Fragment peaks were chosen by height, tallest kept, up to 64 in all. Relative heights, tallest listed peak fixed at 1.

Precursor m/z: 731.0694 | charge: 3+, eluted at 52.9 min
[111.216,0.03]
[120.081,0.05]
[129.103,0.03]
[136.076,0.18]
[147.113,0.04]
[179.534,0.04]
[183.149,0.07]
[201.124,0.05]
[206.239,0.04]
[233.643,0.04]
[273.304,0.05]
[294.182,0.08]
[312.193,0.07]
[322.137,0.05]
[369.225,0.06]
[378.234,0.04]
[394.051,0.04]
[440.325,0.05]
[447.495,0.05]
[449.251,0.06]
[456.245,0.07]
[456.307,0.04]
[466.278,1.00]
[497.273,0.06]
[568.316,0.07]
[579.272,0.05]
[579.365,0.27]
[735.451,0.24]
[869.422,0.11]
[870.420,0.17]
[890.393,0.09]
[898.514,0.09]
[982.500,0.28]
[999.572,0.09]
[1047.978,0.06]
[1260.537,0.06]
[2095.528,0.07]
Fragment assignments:
- y3, 369.225
- y4, 466.278
- y4^2+, 233.643
- y5, 579.365
- y7, 735.451
- y8, 898.514
- y9, 999.572
- b6, 497.273
- b7, 568.316
- b9, 869.422
- b10, 982.500
- y4-NH3, 449.251
- internal-PIT-H2O, 294.182
- internal-PIT, 312.193
- Imm-Y, 136.076
Plausible peptides:
1. PGSGVVAWDIPITYGVLPPPR (near certain)
Modified residues: none
Molecular formula: C104H159N25O27
Error: +1.2 ppm
Explained intensity: 69%
Cleavages seen: 10 of 20
Source protein: Host cell factor 1 (HCFC1, P51610)
Protein positions: 180-200
Species: Homo sapiens
Measured neutral mass: 2190.186 Da

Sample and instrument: The specimen is from Homo sapiens. Proteolysis: trypsin. Fragmentation | HCD.